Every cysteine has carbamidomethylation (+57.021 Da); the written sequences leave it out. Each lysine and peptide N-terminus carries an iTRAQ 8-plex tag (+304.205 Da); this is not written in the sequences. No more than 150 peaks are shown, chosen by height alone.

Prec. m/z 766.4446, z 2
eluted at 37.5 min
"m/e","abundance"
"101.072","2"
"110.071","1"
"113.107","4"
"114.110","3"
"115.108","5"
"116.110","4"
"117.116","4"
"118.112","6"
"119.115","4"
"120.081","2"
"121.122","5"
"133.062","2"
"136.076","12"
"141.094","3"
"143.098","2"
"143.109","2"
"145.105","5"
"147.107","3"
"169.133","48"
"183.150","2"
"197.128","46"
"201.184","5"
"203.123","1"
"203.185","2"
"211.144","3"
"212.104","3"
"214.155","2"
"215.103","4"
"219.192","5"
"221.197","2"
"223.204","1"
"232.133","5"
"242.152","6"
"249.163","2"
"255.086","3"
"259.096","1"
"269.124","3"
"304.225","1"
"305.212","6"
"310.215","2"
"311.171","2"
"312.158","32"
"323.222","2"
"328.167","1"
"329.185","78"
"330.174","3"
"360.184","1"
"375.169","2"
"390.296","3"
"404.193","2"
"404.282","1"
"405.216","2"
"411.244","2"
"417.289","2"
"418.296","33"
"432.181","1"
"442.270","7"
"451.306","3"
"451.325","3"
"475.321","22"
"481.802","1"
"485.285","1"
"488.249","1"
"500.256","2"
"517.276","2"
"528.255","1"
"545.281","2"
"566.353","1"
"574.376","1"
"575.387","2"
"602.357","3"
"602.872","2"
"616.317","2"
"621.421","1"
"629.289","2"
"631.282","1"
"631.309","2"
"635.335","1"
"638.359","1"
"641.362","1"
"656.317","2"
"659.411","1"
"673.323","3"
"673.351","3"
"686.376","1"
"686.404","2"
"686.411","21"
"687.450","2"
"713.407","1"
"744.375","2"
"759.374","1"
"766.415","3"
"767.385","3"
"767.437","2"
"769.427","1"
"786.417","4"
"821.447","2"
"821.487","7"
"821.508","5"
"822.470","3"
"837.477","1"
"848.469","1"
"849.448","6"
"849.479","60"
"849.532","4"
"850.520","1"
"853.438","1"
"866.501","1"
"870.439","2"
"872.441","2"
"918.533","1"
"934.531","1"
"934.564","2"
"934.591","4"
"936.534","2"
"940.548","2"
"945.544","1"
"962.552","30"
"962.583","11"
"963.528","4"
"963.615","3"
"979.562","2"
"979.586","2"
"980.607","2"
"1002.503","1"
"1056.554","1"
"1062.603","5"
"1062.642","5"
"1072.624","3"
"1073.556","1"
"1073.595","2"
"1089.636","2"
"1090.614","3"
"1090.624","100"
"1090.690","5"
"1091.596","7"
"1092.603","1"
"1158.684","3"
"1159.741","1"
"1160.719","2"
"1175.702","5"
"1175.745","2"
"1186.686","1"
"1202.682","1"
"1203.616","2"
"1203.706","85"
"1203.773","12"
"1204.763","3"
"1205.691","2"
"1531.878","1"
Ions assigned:
* 133.062 = y1+ +N
* 232.133 = y2+ +V
* 329.185 = y3+ +P
* 442.270 = y4+ +I
* 418.296 = b1+ +L
* 475.321 = b2+ +G
* 686.411 = b4+ +PN
* 849.479 = b5+ +Y
* 962.552 = b6+ +L
* 1090.624 = b7+ +Q
* 1203.706 = b8+ +I
* 215.103 = y2-NH3+
* 311.171 = y3-H2O+
* 312.158 = y3-NH3+
* 945.544 = b6-NH3+
* 1072.624 = b7-H2O+
* 1073.595 = b7-NH3+
* 1186.686 = b8-NH3+
* 390.296 = a1+
* 821.487 = a5+
* 934.564 = a6+
* 1531.878 = p+
* 169.133 = int PV-CO
* 183.150 = int IP-CO
* 197.128 = int PV
* 211.144 = int IP
* 212.104 = int PN
* 214.155 = int LQ-CO
* 242.152 = int LQ
* 269.124 = int GPN
* 310.215 = int IPV
* 375.169 = int PNY
* 405.216 = int YLQ
* 488.249 = int PNYL
* 101.072 = immonium Q
* 136.076 = immonium Y
* 305.212 = cleaved tag
* 113.107 = tag reporter
* 114.110 = tag reporter
* 115.108 = tag reporter
* 116.110 = tag reporter
* 117.116 = tag reporter
* 118.112 = tag reporter
* 119.115 = tag reporter
* 121.122 = tag reporter
Sequence: LGPNYLQIPVN
Confidence in the match: moderate
Alternative assignments: LGPNYLQLPVN, very low
Leucine and isoleucine cannot be told apart here.

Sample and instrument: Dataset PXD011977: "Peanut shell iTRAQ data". Sampled organism(s): Arachis hypogaea. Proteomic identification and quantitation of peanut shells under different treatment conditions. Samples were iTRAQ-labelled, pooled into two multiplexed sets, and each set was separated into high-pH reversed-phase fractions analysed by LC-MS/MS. Recorded for this sample: run type: fraction series; material: shell; extract: high-pH reversed-phase peptide fraction; itraq channels: mixed treatment conditions. Proteolytic enzyme: trypsin. The instrument used was TripleTOF 5600.